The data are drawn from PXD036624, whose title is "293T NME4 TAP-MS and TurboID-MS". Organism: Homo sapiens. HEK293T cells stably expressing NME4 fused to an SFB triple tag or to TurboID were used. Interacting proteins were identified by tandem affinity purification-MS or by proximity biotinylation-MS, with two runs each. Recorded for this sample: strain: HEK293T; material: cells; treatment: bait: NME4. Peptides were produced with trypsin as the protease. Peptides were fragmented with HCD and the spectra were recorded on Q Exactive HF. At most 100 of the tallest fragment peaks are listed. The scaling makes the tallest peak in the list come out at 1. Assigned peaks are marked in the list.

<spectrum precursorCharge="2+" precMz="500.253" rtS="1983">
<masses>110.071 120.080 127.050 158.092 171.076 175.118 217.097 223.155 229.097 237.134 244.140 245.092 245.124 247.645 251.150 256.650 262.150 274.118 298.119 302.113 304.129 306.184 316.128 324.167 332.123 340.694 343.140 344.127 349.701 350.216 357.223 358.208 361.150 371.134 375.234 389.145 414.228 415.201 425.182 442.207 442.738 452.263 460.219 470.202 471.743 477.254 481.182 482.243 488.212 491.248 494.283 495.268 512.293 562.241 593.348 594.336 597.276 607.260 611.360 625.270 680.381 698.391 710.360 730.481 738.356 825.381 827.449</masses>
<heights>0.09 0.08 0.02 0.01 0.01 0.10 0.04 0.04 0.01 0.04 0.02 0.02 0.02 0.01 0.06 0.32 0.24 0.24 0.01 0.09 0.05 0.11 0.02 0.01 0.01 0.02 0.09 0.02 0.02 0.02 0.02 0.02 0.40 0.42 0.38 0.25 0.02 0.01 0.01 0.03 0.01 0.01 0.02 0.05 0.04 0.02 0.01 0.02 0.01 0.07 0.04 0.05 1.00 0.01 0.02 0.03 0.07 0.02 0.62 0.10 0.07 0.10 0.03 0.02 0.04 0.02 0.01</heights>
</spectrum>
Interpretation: no confident match
Precursor neutral mass: 998.491 Da